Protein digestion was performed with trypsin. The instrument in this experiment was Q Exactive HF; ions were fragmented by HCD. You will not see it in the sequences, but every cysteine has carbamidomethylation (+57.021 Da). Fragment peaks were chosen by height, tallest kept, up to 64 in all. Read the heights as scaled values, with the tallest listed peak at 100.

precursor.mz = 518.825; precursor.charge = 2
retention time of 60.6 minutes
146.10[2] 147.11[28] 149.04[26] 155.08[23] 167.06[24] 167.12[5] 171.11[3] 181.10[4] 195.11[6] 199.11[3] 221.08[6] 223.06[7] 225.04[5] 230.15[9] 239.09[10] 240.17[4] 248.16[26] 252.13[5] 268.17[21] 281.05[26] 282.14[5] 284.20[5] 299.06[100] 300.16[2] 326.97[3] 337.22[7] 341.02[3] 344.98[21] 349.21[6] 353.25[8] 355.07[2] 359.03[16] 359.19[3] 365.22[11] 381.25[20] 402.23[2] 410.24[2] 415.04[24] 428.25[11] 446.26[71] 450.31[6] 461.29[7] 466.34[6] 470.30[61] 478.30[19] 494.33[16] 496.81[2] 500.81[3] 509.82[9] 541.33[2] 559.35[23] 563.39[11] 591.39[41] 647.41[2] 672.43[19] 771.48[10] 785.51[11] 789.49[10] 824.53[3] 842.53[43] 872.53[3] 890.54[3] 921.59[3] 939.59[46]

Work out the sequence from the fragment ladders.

From precursor m/z 518.825 and charge 2+, the neutral mass comes to 1035.635 Da.

y ladder, read from the C-terminal end, beginning with water plus a proton (19.018):
y1 147.11: +128.09 = K
y2 248.16: +101.05 = T
y3 349.21: +101.05 = T
y4 446.26: +97.05 = P
y5 559.35: +113.09 = L/I
y6 672.43: +113.08 = L/I
y7 785.51: +113.08 = L/I
y8 842.53: +57.02 = G
y9 939.59: +97.06 = P
Gap from the last y ion to MH+: 97.05 = P

Series: b; read from: N-terminus; start: a proton (1.007):
b2 195.11: +194.10 = a mass that would fit P + P
b3 252.13: +57.02 = G
b4 365.22: +113.09 = L/I
b5 478.30: +113.08 = L/I
b6 591.39: +113.09 = L/I
b8 789.49: +198.10 = possibly P + T (order not shown)
b9 890.54: +101.05 = T
From the last b ion to the whole peptide (MH+ - H2O): 128.09 = K

It matches PPGLLLPTTK, which is 1035.633 Da by calculation. These steps cannot tell L from I.

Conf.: high
Interpreted peaks: {"y1": 147.11, "int. PG": 155.08, "a2": 167.12, "int. GL": 171.11, "int. PT-H2O": 181.10, "b2": 195.11, "int. PT": 199.11, "y2-H2O": 230.15, "y2": 248.16, "b3": 252.13, "int. PGL": 268.17, "int. PTT-H2O": 282.14, "int. GLL": 284.20, "int. PTT": 300.16, "a4": 337.22, "y3": 349.21, "b4": 365.22, "int. PGLL": 381.25, "y4-H2O": 428.25, "y4": 446.26, "a5": 450.31, "y9-H2O^2": 461.29, "y9^2": 470.30, "b5": 478.30, "int. PGLLL": 494.33, "precursor-H2O^2": 509.82, "y5-H2O": 541.33, "y5": 559.35, "a6": 563.39, "b6": 591.39, "y6": 672.43, "b8-H2O": 771.48, "y7": 785.51, "b8": 789.49, "y8-H2O": 824.53, "y8": 842.53, "b9-H2O": 872.53, "b9": 890.54, "y9": 939.59}